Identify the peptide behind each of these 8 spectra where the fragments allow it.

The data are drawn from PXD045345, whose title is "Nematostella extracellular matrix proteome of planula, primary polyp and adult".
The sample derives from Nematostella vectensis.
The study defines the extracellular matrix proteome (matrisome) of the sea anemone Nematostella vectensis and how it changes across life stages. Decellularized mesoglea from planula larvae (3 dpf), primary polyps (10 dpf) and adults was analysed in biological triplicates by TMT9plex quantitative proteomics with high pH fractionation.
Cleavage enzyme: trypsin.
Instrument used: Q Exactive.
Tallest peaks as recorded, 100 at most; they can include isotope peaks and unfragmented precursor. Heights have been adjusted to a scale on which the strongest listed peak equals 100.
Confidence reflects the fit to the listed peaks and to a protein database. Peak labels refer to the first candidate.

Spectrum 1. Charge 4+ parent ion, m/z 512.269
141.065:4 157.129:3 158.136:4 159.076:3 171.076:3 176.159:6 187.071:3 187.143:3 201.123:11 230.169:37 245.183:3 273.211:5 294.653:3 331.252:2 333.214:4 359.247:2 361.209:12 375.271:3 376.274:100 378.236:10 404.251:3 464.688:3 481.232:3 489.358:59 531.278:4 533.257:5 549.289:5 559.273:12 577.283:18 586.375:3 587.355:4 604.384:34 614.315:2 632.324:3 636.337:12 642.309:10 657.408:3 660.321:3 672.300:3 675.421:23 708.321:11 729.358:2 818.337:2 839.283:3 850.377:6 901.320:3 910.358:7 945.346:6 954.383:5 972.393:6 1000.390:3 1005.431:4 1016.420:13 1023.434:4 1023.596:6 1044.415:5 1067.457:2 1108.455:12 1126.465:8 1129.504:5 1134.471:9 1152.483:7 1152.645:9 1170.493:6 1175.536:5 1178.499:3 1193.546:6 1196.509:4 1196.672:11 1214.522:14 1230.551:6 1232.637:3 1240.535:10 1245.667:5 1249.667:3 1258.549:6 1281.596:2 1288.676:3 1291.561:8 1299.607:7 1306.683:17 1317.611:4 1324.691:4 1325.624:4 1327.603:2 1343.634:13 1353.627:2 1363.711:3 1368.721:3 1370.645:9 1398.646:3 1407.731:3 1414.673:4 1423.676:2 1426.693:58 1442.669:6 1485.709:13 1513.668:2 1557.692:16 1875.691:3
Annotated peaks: none made
Best candidate: none found

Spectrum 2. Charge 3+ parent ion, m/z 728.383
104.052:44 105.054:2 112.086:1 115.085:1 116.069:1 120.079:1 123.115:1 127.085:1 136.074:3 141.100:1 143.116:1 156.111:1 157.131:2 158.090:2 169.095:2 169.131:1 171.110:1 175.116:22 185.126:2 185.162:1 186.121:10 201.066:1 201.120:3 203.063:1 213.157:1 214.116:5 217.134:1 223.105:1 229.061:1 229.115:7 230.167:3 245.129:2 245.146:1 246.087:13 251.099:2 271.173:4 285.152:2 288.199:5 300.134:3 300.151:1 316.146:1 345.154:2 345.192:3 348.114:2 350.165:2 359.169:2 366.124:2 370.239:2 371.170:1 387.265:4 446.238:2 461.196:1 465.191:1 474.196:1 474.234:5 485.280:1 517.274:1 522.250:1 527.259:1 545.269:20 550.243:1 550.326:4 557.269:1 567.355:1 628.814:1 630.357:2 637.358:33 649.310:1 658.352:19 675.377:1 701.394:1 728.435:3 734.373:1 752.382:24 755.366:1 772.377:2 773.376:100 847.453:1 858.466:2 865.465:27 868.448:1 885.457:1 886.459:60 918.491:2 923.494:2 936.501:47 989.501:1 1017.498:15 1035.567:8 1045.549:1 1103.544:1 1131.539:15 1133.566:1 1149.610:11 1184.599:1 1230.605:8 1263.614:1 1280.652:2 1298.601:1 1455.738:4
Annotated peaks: 175.12 [y1 +R], 288.20 [y2 +I], 387.27 [y3 +V], 550.33 [y4 +Y], 637.36 [y5 +S], 752.38 [y6 +D], 865.47 [y7 +L], 936.50 [y8 +A], 1035.57 [y9 +V], 1149.61 [y10 +N], 345.19 [b1 +[TMT6plex]-D], 474.23 [b2 +E], 545.27 [b3 +A], 658.35 [b4 +I], 773.38 [b5 +D], 886.46 [b6 +L], 158.09 [y1-NH3], 271.17 [y2-NH3], 370.24 [y3-NH3], 734.37 [y6-H2O], 847.45 [y7-H2O], 918.49 [y8-H2O], 527.26 [b3-H2O], 755.37 [b5-H2O], 868.45 [b6-H2O], 446.24 [a2], 517.27 [a3], 630.36 [a4], 858.47 [a6], 143.12 [int. VA-CO], 157.13 [int. AI-CO], 171.11 [int. VA], 185.13 [int. AI], 185.16 [int. VI-CO], 186.12 [int. NV-CO], 201.12 [int. ID-CO], 203.06 [int. DS], 213.16 [int. VI], 214.12 [int. NV], 223.11 [int. SY-CO], 229.12 [int. ID], 251.10 [int. SY], 285.15 [int. NVA], 300.15 [int. AID], 316.15 [int. LDS], 348.11 [int. DSY-H2O], 350.17 [int. SYV], 366.12 [int. DSY], 465.19 [int. DSYV], 104.05 [immonium M], 112.09 [immonium R-NH3], 136.07 [immonium Y], 230.17 [cleaved tag], 105.05 [immonium M isotope]
Best candidate: [TMT6plex]-DEAIDLM[Oxidation]NVALDSYVIR picked at isotope +1 (secure)
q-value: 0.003 | Protein match: Propionyl-CoA carboxylase alpha chain, mitochondrial (NEMVEDRAFT_v1g171935, A7SLP5) | Protein's organism: Nematostella vectensis

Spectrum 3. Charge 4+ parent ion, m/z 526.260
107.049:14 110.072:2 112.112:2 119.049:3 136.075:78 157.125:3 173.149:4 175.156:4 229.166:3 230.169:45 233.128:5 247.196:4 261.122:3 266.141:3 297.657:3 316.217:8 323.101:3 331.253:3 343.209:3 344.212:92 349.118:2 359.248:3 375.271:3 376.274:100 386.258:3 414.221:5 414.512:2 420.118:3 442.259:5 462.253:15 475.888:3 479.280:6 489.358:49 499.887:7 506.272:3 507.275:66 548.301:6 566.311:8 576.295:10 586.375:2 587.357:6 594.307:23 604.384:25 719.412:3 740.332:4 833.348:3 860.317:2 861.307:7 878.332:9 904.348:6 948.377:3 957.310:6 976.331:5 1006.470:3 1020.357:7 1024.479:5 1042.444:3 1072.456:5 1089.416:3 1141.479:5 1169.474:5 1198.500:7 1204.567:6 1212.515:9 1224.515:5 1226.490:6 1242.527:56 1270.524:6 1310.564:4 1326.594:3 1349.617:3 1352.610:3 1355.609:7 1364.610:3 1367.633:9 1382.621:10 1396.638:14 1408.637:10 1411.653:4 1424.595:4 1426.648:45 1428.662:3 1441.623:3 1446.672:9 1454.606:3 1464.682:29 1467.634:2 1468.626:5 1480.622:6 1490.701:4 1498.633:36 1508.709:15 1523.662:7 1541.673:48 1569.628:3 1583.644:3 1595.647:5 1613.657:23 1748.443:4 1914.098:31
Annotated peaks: none made
Best candidate: not identified

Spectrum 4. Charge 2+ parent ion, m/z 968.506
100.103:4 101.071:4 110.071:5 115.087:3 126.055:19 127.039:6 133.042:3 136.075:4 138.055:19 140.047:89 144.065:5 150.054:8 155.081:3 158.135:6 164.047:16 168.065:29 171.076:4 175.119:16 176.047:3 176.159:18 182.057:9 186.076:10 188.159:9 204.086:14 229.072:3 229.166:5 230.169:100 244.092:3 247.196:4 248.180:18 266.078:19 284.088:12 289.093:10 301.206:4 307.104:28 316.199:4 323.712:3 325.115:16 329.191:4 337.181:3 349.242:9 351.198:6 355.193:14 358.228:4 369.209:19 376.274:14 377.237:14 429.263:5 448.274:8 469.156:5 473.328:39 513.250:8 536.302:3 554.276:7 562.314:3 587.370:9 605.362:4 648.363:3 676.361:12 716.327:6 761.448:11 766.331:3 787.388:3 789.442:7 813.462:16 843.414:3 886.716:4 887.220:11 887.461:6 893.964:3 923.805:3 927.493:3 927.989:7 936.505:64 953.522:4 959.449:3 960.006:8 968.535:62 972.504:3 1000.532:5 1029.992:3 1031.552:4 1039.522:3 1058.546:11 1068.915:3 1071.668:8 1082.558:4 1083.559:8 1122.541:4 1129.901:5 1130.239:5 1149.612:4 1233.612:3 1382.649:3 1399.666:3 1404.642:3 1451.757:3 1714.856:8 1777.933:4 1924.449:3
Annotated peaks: 376.27 [y1 +K[TMT6plex]], 473.33 [y2 +P], 587.37 [y3 +N], 813.46 [y5 +PE], 377.24 [b1 +[TMT6plex]-F], 448.27 [b2 +A], 562.31 [b3 +N], 676.36 [b4 +N], 789.44 [b5 +I], 1122.54 [b8 +M[Oxidation]GE], 1082.56 [y8-CH4SO], 1058.55 [b8-CH4SO], 349.24 [a1], 648.36 [a4], 761.45 [a5], 230.17 [cleaved tag], 1083.56 [y8-CH4SO isotope]
Best candidate: [TMT6plex]-FANNIM[Oxidation]GEPENPK[TMT6plex] picked at isotope +1 (probable)
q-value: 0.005 | Protein match: Peptide-N(4)-(N-acetyl-beta-glucosaminyl)asparagine amidase (NEMVEDRAFT_v1g129845, A7SSF4) | Protein's organism: Nematostella vectensis

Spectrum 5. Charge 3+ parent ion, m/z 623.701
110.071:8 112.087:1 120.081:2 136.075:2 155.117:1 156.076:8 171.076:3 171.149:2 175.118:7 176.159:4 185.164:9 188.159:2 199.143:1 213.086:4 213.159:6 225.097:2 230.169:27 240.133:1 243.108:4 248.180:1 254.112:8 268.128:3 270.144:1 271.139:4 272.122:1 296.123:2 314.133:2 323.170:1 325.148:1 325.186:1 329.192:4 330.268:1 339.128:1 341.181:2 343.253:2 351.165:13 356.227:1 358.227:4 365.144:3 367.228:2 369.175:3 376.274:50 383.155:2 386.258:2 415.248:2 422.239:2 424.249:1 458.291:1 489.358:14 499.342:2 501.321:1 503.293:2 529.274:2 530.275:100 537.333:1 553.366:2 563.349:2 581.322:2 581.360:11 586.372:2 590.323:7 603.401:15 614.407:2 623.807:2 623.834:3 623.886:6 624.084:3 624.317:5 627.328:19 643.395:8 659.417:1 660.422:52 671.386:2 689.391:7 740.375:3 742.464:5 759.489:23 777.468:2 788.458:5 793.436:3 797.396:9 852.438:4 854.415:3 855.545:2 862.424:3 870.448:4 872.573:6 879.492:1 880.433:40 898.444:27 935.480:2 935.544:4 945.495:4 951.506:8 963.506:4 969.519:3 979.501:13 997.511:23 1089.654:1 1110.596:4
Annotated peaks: 376.27 [y1 +K[TMT6plex]], 489.36 [y2 +I], 603.40 [y3 +N], 660.42 [y4 +G], 759.49 [y5 +V], 872.57 [y6 +I], 358.23 [b1 +[TMT6plex]-Q], 415.25 [b2 +G], 530.28 [b3 +D], 627.33 [b4 +P], 740.38 [b5 +P[Oxidation]], 797.40 [b6 +G], 898.44 [b7 +T], 997.51 [b8 +V], 1110.60 [b9 +I], 586.37 [y3-NH3], 643.40 [y4-NH3], 742.46 [y5-NH3], 855.55 [y6-NH3], 880.43 [b7-H2O], 979.50 [b8-H2O], 870.45 [a7], 969.52 [a8], 171.08 [int. P[Oxidation]G], 185.16 [int. VI-CO], 213.09 [int. DP], 213.16 [int. VI], 254.11 [int. P[Oxidation]GT-H2O], 268.13 [int. PP[Oxidation]G], 271.14 [int. VGN], 272.12 [int. P[Oxidation]GT], 369.18 [int. PP[Oxidation]GT], 383.16 [int. GDPP[Oxidation]], 230.17 [cleaved tag]
Best candidate: [TMT6plex]-QGDPP[Oxidation]GTVIVGNIK[TMT6plex] (favoured)

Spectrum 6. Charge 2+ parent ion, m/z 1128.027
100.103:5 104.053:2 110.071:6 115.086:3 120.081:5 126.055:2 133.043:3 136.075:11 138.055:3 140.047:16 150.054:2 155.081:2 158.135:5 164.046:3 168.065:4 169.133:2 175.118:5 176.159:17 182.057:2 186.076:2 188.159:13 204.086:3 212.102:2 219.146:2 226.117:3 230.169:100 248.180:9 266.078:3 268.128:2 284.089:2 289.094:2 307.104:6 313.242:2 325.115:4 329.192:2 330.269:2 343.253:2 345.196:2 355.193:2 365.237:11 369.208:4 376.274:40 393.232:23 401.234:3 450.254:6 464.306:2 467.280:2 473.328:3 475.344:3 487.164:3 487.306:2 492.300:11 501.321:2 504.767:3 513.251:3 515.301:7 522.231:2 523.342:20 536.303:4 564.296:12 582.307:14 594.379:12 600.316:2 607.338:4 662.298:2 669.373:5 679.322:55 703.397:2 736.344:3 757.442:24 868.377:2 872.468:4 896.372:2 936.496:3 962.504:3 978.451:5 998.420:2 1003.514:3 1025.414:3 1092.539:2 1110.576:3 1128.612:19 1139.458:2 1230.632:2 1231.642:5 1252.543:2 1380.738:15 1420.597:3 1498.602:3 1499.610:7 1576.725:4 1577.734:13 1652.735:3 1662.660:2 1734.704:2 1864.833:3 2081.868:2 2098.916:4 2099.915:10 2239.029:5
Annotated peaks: 376.27 [y1 +K[TMT6plex]], 523.34 [y2 +F], 594.38 [y3 +A], 757.44 [y4 +Y], 872.47 [y5 +D], 1003.51 [y6 +M], 1230.63 [y9 +GGL], 1576.73 [y12 +GC[Carbamidomethyl]E], 393.23 [b1 +[TMT6plex]-Y], 450.25 [b2 +G], 564.30 [b3 +N], 679.32 [b4 +N[Deamidated]], 736.34 [b5 +G], 896.37 [b6 +C[Carbamidomethyl]], 1025.41 [b7 +E], 1139.46 [b9 +GG], 1252.54 [b10 +L], 1498.60 [b12 +MD], 662.30 [b4-NH3], 365.24 [a1], 536.30 [a3], 868.38 [a6], 104.05 [immonium M], 120.08 [immonium F], 133.04 [immonium C(cam)], 136.08 [immonium Y], 230.17 [cleaved tag]
Best candidate: [TMT6plex]-YGNN[Deamidated]GC[Carbamidomethyl]EGGLMDYAFK[TMT6plex] (secure)
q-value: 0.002 | Protein match: Cathepsin L (NEMVEDRAFT_v1g180651, A7RPY5) | Protein's organism: Nematostella vectensis

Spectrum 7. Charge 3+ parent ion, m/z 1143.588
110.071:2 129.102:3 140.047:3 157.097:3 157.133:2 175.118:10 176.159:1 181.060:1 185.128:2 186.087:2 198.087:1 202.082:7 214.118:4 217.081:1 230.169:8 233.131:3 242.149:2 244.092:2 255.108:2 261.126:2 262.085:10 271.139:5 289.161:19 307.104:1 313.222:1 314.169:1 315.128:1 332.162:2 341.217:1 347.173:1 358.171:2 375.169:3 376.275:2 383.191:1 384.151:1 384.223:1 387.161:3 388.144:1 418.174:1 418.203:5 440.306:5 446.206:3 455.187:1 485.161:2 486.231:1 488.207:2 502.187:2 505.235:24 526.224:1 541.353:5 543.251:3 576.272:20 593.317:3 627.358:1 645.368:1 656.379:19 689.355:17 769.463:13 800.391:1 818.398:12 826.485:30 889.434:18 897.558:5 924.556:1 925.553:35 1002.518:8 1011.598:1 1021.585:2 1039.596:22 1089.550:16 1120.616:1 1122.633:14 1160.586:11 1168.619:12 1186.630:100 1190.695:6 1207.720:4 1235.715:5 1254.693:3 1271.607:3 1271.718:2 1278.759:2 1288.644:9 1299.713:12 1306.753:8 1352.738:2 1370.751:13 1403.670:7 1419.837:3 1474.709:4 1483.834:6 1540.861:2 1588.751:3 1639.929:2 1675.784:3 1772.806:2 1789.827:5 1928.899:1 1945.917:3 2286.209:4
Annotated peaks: 175.12 [y1 +R], 289.16 [y2 +N], 418.20 [y3 +E], 505.24 [y4 +S], 576.27 [y5 +A], 689.36 [y6 +L], 818.40 [y7 +E], 889.43 [y8 +A], 1002.52 [y9 +L], 1089.55 [y10 +S], 1160.59 [y11 +A], 1288.64 [y12 +Q], 1403.67 [y13 +D], 1474.71 [y14 +A], 1588.75 [y15 +N], 1675.78 [y16 +S], 1789.83 [y17 +N], 1945.92 [y19 +GV], 440.31 [b2 +[TMT6plex]-PL], 541.35 [b3 +T], 656.38 [b4 +D], 769.46 [b5 +L], 826.49 [b6 +G], 925.55 [b7 +V], 1039.60 [b8 +N], 1186.63 [b9 +M[Oxidation]], 1299.71 [b10 +I], 1370.75 [b11 +A], 1483.83 [b12 +I], 1540.86 [b13 +G], 1639.93 [b14 +V], 488.21 [y4-NH3], 800.39 [y7-H2O], 1772.81 [y17-NH3], 1928.90 [y19-NH3], 1021.59 [b8-H2O], 1122.63 [b9-CH4SO], 1168.62 [b9-H2O], 1235.72 [b10-CH4SO], 1306.75 [b11-CH4SO], 1352.74 [b11-H2O], 1419.84 [b12-CH4SO], 897.56 [a7], 1011.60 [a8], 1271.72 [a10], 129.10 [int. GV-CO], 157.10 [int. GV], 157.13 [int. IA-CO], 185.13 [int. IA], 186.09 [int. NA], 202.08 [int. NS], 214.12 [int. VN], 217.08 [int. TD], 233.13 [int. M[Oxidation]I-CO], 242.15 [int. AIG], 244.09 [int. DQ], 261.13 [int. M[Oxidation]I], 262.09 [int. NM[Oxidation]], 271.14 [int. GVN], 314.17 [int. LAE], 315.13 [int. ADQ], 332.16 [int. M[Oxidation]IA], 341.22 [int. AIGV], 358.17 [int. GVNS], 375.17 [int. NM[Oxidation]I], 384.22 [int. LGVN], 387.16 [int. NSNA], 388.14 [int. SNAD], 418.17 [int. GVNM[Oxidation]], 446.21 [int. NM[Oxidation]IA], 230.17 [cleaved tag]
Best candidate: [TMT6plex]-PLTDLGVNM[Oxidation]IAIGVNSNADQASLAELASENR (secure)
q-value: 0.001 | Protein match: Uncharacterized protein (NEMVEDRAFT_v1g207973, A7S7G4) | Protein's organism: Nematostella vectensis

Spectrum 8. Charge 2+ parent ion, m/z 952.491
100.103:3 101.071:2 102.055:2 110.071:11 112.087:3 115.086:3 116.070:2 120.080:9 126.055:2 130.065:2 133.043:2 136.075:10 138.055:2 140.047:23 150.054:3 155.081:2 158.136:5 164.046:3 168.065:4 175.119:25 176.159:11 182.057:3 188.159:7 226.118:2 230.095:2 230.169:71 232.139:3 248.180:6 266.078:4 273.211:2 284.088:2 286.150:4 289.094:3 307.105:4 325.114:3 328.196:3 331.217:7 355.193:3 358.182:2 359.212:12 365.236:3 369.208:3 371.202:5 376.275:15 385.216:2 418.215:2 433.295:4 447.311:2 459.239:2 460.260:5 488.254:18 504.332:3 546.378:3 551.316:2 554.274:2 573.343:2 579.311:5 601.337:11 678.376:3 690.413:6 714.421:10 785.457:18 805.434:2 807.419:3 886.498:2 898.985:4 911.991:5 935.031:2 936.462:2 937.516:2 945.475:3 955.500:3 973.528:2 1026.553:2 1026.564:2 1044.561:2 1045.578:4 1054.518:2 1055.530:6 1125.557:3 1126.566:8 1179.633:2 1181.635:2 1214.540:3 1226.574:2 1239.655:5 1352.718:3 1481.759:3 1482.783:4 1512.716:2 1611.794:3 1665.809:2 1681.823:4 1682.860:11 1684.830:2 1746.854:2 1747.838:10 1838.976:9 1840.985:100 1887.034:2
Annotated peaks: 175.12 [y1 +R], 359.21 [b1 +[TMT6plex]-E], 488.25 [b2 +E], 601.34 [b3 +L], 714.42 [b4 +L], 785.46 [b5 +A], 886.50 [b6 +T], 973.53 [b7 +S], 286.15 [y2-NH3], 385.22 [y3-NH3], 1125.56 [y10-CH4SO], 1026.56 [b8-H2O], 331.22 [a1], 460.26 [a2], 573.34 [a3], 101.07 [immonium Q], 102.06 [immonium E], 112.09 [immonium R-NH3], 120.08 [immonium F], 136.08 [immonium Y], 230.17 [cleaved tag], 1126.57 [y10-CH4SO isotope]
Best candidate: [TMT6plex]-EELLATSAYM[Oxidation]FVQR picked at isotope +1 (probable); else [TMT6plex]-EELLATSAYM[Oxidation]FVQ[Deamidated]R (outside chance)
Deamidation and a 13C precursor both add about 1 Da.
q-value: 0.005 | Protein match: Propionyl-CoA carboxylase alpha chain, mitochondrial (NEMVEDRAFT_v1g171935, A7SLP5) | Protein's organism: Nematostella vectensis